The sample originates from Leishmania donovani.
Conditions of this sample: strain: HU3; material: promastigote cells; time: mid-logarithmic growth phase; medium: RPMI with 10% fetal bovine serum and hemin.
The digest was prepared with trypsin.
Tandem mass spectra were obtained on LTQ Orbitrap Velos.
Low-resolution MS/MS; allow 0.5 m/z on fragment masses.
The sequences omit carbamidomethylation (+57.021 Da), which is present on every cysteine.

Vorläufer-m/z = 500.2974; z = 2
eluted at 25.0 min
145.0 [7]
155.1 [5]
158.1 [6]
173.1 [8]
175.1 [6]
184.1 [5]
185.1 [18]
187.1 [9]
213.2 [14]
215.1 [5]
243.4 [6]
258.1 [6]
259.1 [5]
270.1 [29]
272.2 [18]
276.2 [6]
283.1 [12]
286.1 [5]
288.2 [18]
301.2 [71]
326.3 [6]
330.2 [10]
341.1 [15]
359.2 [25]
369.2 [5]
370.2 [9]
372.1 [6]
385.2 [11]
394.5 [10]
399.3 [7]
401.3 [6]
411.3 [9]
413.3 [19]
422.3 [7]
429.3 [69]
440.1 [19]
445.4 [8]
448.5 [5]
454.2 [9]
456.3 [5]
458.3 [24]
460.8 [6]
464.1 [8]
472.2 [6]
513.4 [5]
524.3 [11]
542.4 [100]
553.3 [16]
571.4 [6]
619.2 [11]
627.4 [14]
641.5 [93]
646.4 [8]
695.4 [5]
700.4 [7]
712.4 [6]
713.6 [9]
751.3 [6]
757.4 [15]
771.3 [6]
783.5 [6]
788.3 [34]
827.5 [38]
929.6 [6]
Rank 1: ATDAVLKPGK
Estimated probability: 99%
Chemical formula: C44H78N12O14 | Calculated mass: 998.5760 Da | Precursor mass error: +4.2 ppm | Explained intensity: 62% | Bond coverage: 6 of 9 | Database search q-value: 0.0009 | Stretches of unproven order: A1-T2, P8-K10
Ions assigned: {"y5": 542.4, "y6": 641.5, "y3": 301.2, "y4": 429.3, "y8": 827.5, "b3-H2O": 270.1, "b4": 359.2, "b5": 458.3, "b5-H2O": 440.1, "b3": 288.2, "b6-H2O": 553.3, "b4-H2O": 341.1, "y3-H2O": 283.1, "y5-H2O": 524.3, "y2-NH3": 187.1, "y4-H2O": 411.3, "b2": 173.1, "a2": 145.0, "b6": 571.4, "y7": 712.4, "b2-H2O": 155.1, "y7-NH3": 695.4}